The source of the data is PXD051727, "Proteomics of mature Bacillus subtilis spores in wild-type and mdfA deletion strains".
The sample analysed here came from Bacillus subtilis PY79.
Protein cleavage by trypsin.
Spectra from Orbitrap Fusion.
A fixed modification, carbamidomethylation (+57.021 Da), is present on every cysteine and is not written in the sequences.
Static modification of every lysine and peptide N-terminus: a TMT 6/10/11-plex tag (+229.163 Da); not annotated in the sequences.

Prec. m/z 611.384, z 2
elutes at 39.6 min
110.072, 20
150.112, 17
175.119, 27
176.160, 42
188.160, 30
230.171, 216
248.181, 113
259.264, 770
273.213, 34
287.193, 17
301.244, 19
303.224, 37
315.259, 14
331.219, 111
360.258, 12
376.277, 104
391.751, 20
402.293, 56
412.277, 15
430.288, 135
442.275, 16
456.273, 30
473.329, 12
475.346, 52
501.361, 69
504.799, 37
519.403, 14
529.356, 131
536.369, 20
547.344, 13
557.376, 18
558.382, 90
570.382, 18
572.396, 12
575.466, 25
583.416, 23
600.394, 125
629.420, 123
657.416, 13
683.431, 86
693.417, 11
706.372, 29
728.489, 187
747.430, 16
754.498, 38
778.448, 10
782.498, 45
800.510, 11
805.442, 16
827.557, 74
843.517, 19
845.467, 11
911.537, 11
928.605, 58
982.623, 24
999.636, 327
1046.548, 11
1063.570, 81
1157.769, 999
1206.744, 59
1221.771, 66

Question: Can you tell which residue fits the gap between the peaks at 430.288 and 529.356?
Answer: A residue mass of 99.068, that of valine (V), matches the observed gap of 99.068.

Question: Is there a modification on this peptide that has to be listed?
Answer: Yes, it carries oxidation on M5.

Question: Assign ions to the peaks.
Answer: 376.277 y1 +K, 475.346 y2 +V, 693.417 y4 +AM(ox), 331.219 b1 +T, 430.288 b2 +V, 529.356 b3 +V, 600.394 b4 +A, 747.430 b5 +M(ox), 558.382 y3-CH4SO, 629.420 y4-CH4SO, 728.489 y5-CH4SO, 827.557 y6-CH4SO, 412.277 b2-H2O, 683.431 b5-CH4SO, 782.498 b6-CH4SO, 303.224 a1, 402.293 a2, 501.361 a3, 572.396 a4, 1221.771 p, 230.171 intact tag

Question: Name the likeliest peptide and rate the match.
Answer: {"TVVAM(ox)VK": "99%"}

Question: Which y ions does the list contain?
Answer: y1, y2 and y4.

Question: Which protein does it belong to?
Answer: Probable fructose-bisphosphate aldolase (fbaA, P13243), residues 62 to 68.